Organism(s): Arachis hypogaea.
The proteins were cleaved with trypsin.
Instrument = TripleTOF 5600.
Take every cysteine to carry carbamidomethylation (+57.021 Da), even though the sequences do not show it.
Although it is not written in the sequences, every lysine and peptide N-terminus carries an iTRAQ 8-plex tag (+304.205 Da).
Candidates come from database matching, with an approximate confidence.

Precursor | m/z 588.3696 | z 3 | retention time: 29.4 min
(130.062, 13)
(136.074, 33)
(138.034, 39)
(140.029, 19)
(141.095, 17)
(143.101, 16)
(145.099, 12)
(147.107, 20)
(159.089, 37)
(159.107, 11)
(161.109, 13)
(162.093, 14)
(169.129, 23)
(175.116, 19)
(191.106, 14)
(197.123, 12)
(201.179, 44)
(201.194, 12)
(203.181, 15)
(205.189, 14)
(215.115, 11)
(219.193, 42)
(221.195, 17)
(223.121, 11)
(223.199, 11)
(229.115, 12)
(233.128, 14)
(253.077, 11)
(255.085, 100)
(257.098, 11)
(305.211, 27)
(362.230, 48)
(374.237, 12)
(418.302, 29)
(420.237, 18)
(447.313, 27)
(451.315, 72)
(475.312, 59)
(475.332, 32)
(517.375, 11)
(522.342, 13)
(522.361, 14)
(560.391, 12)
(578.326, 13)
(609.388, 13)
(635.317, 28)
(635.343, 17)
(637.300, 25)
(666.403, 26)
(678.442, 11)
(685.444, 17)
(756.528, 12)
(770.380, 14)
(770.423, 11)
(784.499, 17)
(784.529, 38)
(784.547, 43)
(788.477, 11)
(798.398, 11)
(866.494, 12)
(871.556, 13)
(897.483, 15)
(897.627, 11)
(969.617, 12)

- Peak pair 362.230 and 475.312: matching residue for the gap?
  Peak-to-peak difference 113.082; matches leucine or isoleucine (L/I), residue mass 113.084.

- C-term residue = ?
  Lysine, K.

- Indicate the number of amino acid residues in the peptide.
  Length: 12 residues.

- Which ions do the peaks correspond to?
  y1 +K = 451.315, y2 +A = 522.361, y3 +S = 609.388, y4 +G = 666.403, y6 +AE = 866.494, b1 +G = 362.230, b2 +L = 475.312, b4 +IP = 685.444, b5 +V = 784.529, a2 = 447.313, whole tag = 305.211

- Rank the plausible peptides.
  GLIPVLAEGSAK (confidence 0.99)

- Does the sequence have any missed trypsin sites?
  Zero.

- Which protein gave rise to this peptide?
  Pyruvate kinase (Ahy_A05g023588, A0A445D3V5), residues 451 to 462; the same sequence is also encoded elsewhere (other genes: 1).

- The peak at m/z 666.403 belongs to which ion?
  m/z 666.403 corresponds to y4, i.e. the last 4 residues (GSAK), charge 1+.

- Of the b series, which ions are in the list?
  b1, b2, b4 and b5.